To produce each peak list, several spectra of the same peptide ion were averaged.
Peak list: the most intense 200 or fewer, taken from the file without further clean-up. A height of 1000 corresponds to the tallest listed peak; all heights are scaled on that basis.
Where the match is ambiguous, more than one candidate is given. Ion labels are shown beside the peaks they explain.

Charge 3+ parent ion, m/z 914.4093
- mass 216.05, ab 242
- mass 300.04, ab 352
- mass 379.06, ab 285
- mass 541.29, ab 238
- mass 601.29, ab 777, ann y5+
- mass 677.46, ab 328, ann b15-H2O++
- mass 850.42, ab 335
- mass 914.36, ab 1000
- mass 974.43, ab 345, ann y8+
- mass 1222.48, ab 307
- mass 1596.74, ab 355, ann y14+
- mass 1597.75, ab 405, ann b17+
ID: EGSGAAPDSSNTAPEPEGLEDEPSNKR [0.60] / other [0.40]

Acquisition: Origin (species): Zea mays. For these spectra the fragmentation method was HCD. Fragment tolerance: 0.5 m/z.